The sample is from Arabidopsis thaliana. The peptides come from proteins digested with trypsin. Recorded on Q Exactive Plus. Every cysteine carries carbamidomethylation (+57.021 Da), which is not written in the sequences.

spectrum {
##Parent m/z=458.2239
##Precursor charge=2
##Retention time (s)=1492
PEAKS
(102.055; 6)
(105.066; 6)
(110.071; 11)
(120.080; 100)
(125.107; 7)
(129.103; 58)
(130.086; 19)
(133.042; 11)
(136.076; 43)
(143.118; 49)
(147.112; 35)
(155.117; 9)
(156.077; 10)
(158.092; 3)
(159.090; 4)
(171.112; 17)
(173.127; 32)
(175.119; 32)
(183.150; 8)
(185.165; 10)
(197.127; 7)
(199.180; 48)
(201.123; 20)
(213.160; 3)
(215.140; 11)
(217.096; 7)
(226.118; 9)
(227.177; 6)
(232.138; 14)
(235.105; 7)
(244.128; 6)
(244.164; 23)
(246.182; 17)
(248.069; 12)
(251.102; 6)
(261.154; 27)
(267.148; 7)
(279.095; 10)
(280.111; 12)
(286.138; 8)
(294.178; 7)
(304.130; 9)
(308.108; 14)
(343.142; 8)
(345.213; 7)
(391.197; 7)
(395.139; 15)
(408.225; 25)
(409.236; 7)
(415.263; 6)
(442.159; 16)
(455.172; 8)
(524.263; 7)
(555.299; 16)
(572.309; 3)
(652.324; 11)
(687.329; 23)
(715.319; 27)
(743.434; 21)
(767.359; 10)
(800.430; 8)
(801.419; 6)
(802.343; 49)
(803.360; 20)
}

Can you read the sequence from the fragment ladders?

Taking the precursor at m/z 458.2239 with its charge of 2+, we get a neutral mass of 914.433 Da.

y ladder from the C-terminus, baseline water + proton = 19.018:
y1 147.112: +128.094 = K
y2 261.154: +114.042 = N
y3 408.225: +147.071 = F
y5 715.319: +307.094 = maybe C(+57.02) + F; order not shown
y6 802.343: +87.024 = S
From the last y ion to the whole peptide (MH+): 113.10 = L/I

Sequence with mass gaps: LS{307.094}FNK. L = Leu or Ile.

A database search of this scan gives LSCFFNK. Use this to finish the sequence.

C[Carbamidomethyl]F accounts for the 307.094 gap (calc. 307.099).
Calculated mass 914.432 Da; observed 914.433 Da.

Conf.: 99%
Fragment matches: {"immonium F": 120.080, "y(1)-H2O": 129.103, "y(1)-NH3": 130.086, "immonium C(cam)": 133.042, "y(1)": 147.112, "a(2)": 173.127, "b(2)": 201.123, "y(2)-NH3": 244.128, "y(2)": 261.154, "b(3)-H2O": 343.142, "y(3)-NH3": 391.197, "int(SCF)": 395.139, "y(3)": 408.225, "int(CFF)": 455.172, "y(5)": 715.319, "y(6)": 802.343}